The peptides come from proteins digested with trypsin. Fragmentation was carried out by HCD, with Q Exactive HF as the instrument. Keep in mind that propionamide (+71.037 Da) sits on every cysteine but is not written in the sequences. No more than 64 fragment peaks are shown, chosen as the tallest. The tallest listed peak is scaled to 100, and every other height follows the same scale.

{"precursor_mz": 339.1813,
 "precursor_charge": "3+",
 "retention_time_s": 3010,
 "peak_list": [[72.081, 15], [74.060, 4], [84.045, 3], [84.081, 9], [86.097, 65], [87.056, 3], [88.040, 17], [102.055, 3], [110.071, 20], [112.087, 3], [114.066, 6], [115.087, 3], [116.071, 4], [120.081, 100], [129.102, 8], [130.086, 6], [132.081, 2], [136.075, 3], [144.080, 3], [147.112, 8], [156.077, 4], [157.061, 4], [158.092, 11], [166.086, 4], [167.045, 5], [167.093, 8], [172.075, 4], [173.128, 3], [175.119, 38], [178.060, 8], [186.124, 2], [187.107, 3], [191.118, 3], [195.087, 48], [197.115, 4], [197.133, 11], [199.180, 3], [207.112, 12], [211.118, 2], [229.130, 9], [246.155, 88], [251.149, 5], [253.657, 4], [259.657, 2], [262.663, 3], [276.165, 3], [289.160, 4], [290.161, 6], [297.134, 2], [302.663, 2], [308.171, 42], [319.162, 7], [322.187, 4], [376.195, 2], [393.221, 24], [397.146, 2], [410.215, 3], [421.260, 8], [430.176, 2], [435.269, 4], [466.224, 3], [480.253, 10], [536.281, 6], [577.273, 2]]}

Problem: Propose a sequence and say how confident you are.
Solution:
  GHLLDSFAR, 0.99

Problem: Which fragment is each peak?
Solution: 86.097 L/I immonium, 88.040 D immonium, 110.071 H immonium, 112.087 R-NH3 immonium, 120.081 F immonium, 158.092 y1-NH3, 167.093 a2, 175.119 y1, 195.087 b2, 197.115 y3++, 229.130 y2-NH3, 246.155 y2, 251.149 int(HL), 290.161 b3-H2O, 308.171 b3, 376.195 y3-NH3, 393.221 y3, 480.253 y4, 536.281 b5, 577.273 y5-H2O

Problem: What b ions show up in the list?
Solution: b2, b3 and b5.